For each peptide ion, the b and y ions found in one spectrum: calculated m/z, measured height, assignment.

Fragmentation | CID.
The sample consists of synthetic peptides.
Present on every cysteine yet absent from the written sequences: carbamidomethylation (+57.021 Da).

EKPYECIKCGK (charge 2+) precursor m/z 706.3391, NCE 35
m=204.134;h=7 (y2)
m=258.145;h=9 (b2)
m=303.176;h=1 (y5++)
m=324.155;h=1 (b5++)
m=355.198;h=3 (b3)
m=364.165;h=72 (y3)
m=383.191;h=1 (y6++)
m=404.171;h=1 (b6++)
m=447.712;h=4 (y7++)
m=460.713;h=1 (b7++)
m=492.260;h=53 (y4)
m=518.261;h=13 (b4)
m=529.244;h=11 (y8++)
m=577.770;h=999 (y9++)
m=604.776;h=7 (b9++)
m=605.344;h=30 (y5)
m=633.286;h=87 (b10++)
m=647.304;h=28 (b5)
m=765.375;h=102 (y6)
m=807.334;h=7 (b6)
m=894.417;h=79 (y7)
m=920.418;h=25 (b7)
m=1048.513;h=44 (b8)
m=1057.480;h=36 (y8)
m=1154.533;h=612 (y9)
m=1208.544;h=9 (b9)
m=1265.565;h=19 (b10)
m=1282.628;h=1 (y10)

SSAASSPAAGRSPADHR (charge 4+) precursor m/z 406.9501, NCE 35
m=143.073;h=11 (y3+++)
m=156.593;h=41 (y2++)
m=175.071;h=119 (b2)
m=175.119;h=119 (y1)
m=199.103;h=9 (y5+++)
m=214.106;h=8 (y3++)
m=228.114;h=94 (y6+++)
m=246.108;h=51 (b3)
m=249.625;h=5 (y4++)
m=298.151;h=7 (y5++)
m=299.155;h=39 (y8+++)
m=312.178;h=91 (y2)
m=317.146;h=116 (b4)
m=322.834;h=100 (y9+++)
m=341.667;h=15 (y6++)
m=346.513;h=28 (y10+++)
m=378.864;h=999 (y11+++)
m=407.874;h=1 (y12+++)
m=419.718;h=22 (y7++)
m=427.205;h=33 (y3)
m=436.885;h=318 (y13+++)
m=448.228;h=475 (y8++)
m=460.564;h=262 (y14+++)
m=472.233;h=63 (b11++)
m=483.747;h=983 (y9++)
m=484.227;h=983 (b16+++)
m=484.243;h=983 (y15+++)
m=491.210;h=39 (b6)
m=498.242;h=14 (y4)
m=513.254;h=39 (y16+++)
m=515.749;h=17 (b12++)
m=519.265;h=288 (y10++)
m=564.276;h=3 (b13++)
m=567.792;h=254 (y11++)
m=588.262;h=33 (b7)
m=595.295;h=1 (y5)
m=611.308;h=23 (y12++)
m=654.824;h=53 (y13++)
m=657.308;h=6 (b15++)
m=659.299;h=47 (b8)
m=682.327;h=3 (y6)
m=690.342;h=11 (y14++)
m=769.377;h=1 (y16++)
m=895.449;h=1 (y8)
m=943.459;h=1 (b11)

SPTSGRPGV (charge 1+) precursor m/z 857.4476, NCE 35
m=272.160;h=40 (y3)
m=286.140;h=29 (b3)
m=373.172;h=31 (b4)
m=428.262;h=19 (y4)
m=430.193;h=35 (b5)
m=485.283;h=50 (y5)
m=572.315;h=91 (y6)
m=586.294;h=999 (b6)
m=673.363;h=240 (y7)
m=683.347;h=23 (b7)
m=740.369;h=115 (b8)
m=770.416;h=41 (y8)

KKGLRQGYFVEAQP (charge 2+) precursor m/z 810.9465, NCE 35
m=244.129;h=1 (y2)
m=257.197;h=2 (b2)
m=314.219;h=2 (b3)
m=315.166;h=1 (y3)
m=427.303;h=3 (b4)
m=444.209;h=3 (y4)
m=466.277;h=2 (b8++)
m=543.277;h=2 (y5)
m=583.404;h=11 (b5)
m=589.346;h=15 (b10++)
m=653.867;h=47 (b11++)
m=654.341;h=47 (y11++)
m=682.852;h=2 (y12++)
m=689.385;h=63 (b12++)
m=690.346;h=36 (y6)
m=711.462;h=9 (b6)
m=746.899;h=53 (y13++)
m=753.415;h=999 (b13++)
m=768.484;h=10 (b7)
m=853.409;h=1 (y7)
m=910.430;h=1 (y8)
m=931.547;h=12 (b8)
m=1038.489;h=2 (y9)
m=1078.616;h=10 (b9)
m=1177.684;h=28 (b10)
m=1194.590;h=2 (y10)
m=1306.727;h=22 (b11)
m=1307.674;h=10 (y11)
m=1364.696;h=15 (y12)
m=1377.764;h=36 (b12)
m=1492.791;h=1 (y13)
m=1505.822;h=2 (b13)

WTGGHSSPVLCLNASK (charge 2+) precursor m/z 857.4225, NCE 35
m=288.134;h=15 (b2)
m=305.182;h=23 (y3)
m=402.177;h=36 (b4)
m=419.225;h=138 (y4)
m=452.750;h=6 (y8++)
m=455.214;h=5 (b9++)
m=501.276;h=40 (y9++)
m=532.309;h=167 (y5)
m=539.236;h=165 (b5)
m=544.792;h=23 (y10++)
m=626.268;h=209 (b6)
m=648.314;h=92 (b12++)
m=656.838;h=174 (y12++)
m=692.340;h=433 (y6)
m=713.300;h=550 (b7)
m=713.859;h=550 (y14++)
m=740.854;h=98 (b14++)
m=764.383;h=150 (y15++)
m=784.370;h=185 (b15++)
m=805.424;h=384 (y7)
m=904.492;h=35 (y8)
m=909.421;h=186 (b9)
m=1001.545;h=999 (y9)
m=1022.505;h=258 (b10)
m=1088.577;h=409 (y10)
m=1175.609;h=690 (y11)
m=1182.536;h=178 (b11)
m=1295.620;h=143 (b12)
m=1312.668;h=89 (y12)
m=1369.689;h=9 (y13)
m=1409.663;h=115 (b13)
m=1426.711;h=90 (y14)
m=1480.700;h=64 (b14)
m=1527.758;h=8 (y15)
m=1567.732;h=33 (b15)